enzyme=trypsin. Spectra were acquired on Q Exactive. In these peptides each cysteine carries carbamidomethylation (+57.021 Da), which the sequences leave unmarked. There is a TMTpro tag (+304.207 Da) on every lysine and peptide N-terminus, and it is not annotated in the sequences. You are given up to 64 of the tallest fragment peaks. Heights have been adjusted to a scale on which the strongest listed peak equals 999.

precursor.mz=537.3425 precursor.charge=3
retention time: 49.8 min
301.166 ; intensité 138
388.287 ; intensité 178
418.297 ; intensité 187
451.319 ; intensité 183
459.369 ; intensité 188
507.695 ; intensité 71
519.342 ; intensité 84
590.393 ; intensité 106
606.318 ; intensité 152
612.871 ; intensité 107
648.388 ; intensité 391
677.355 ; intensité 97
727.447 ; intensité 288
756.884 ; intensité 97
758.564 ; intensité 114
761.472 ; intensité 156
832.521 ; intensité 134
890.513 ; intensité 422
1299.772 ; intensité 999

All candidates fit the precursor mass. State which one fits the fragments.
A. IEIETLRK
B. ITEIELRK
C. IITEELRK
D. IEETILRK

B, sequence ITEIELRK. How many b and y ions match? 3 for A, 6 for B, 4 for C and 3 for D.

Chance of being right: 99%
Marked peaks: 418.297 b1, 451.319 y1, 519.342 b2, 590.393 y2-NH3, 648.388 b3, 761.472 b4, 832.521 y4-NH3, 890.513 b5